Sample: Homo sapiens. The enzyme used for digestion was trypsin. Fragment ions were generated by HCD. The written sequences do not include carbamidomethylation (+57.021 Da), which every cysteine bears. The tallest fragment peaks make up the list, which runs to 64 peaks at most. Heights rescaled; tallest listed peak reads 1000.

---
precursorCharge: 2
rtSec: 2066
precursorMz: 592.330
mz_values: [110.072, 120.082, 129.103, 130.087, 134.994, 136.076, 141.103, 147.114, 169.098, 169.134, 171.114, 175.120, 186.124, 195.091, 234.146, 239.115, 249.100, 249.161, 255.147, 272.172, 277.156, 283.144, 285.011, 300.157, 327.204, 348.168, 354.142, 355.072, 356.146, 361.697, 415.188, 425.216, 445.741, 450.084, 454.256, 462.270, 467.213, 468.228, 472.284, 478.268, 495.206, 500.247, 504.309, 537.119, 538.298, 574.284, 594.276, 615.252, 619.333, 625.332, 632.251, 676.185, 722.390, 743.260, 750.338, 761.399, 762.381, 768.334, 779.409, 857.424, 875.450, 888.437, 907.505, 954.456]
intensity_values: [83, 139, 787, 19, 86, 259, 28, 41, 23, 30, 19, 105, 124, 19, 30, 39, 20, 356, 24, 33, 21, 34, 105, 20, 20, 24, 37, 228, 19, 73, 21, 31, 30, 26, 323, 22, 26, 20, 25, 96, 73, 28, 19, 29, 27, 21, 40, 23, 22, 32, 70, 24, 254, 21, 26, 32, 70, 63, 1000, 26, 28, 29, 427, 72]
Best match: YIKGPSLSYR (confidence 99%)
Mods: none
Precursor neutral mass: 1182.645 Da
Order not shown by the fragments: Y1-I2, S8-Y9
Fragment ions: {"immonium Y": 136.08, "y1": 175.12, "internal-KG": 186.12, "a2": 249.16, "b2": 277.16, "y6^2": 361.70, "y3": 425.22, "y8-NH3^2": 445.74, "y8^2": 454.26, "b4": 462.27, "y4": 538.30, "y5": 625.33, "y6": 722.39, "y7-H2O": 761.40, "y7-NH3": 762.38, "y7": 779.41, "y8": 907.51}